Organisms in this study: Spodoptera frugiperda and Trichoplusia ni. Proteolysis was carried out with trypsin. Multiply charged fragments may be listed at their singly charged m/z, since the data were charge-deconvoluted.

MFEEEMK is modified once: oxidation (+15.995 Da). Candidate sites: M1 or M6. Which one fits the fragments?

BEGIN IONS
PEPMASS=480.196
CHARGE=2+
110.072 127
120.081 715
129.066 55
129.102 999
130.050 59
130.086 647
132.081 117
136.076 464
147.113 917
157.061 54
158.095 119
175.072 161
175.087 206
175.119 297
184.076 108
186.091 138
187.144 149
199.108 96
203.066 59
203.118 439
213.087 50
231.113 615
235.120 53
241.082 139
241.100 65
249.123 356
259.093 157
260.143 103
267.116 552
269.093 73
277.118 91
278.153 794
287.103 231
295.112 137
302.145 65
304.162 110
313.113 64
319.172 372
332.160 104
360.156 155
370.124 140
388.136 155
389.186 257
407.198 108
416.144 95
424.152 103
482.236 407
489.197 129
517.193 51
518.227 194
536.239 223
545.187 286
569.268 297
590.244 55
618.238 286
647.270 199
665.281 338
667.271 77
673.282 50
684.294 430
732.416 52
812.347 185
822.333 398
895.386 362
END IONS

With the modification at M1, the peptide reads M[+15.9949]FEEEMK. The observation of y2+ at 278.153, y4+ at 536.239 and y5+ at 665.281 is consistent with M1 and inconsistent with M6.

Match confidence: high, 99%
Identified fragments: 120.081 immonium F, 129.102 y1-H2O+, 130.086 y1-NH3+, 147.113 y1+, 231.113 b2-CH4SO+, 260.143 y2-H2O+, 267.116 a2+, 278.153 y2+, 295.112 b2+, 360.156 b3-CH4SO+, 370.124 int(EEE-H2O), 388.136 int(EEE), 389.186 y3-H2O+, 407.198 y3+, 424.152 b3+, 489.197 b4-CH4SO+, 518.227 y4-H2O+, 536.239 y4+, 618.238 b5-CH4SO+, 647.270 y5-H2O+, 665.281 y5+, 812.347 y6+